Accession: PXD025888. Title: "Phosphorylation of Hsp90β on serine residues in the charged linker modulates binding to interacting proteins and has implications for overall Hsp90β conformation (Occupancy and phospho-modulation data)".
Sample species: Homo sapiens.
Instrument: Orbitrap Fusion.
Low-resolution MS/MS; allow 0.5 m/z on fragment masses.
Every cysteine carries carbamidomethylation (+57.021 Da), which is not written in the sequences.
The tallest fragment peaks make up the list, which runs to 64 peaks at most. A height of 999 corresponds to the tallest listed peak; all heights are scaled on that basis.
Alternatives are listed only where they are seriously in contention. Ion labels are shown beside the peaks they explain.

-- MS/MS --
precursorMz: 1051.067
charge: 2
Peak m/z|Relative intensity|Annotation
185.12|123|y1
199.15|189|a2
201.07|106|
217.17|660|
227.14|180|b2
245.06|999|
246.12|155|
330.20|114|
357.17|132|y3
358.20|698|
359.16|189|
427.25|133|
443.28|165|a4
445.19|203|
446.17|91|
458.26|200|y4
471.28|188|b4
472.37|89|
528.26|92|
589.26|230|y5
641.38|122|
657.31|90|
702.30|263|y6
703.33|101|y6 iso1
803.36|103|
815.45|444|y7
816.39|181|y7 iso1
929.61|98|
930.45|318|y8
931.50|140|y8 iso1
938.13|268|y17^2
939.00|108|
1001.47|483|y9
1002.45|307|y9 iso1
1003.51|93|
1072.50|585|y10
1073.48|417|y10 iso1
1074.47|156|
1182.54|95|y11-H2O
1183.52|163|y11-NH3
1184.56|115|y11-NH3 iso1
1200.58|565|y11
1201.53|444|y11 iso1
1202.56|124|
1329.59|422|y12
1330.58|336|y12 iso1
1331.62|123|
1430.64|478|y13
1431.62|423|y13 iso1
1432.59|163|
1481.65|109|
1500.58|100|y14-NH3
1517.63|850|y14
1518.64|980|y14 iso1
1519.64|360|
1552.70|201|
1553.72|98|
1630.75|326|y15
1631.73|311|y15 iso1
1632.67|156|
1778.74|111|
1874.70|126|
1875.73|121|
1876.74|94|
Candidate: ILPFLSTEQAADILMTTAR(+10)
Probability: 99%
Mods: a heavy SILAC label on R19 | Elemental formula: C87[13C]6H155N19[15N]4O29S | Share of listed intensity explained: 63% | Source protein: Protein PAT1 homolog 1 (PATL1, Q86TB9) | Location: 600-618 | Species: Homo sapiens | Observed mass: 2100.119 Da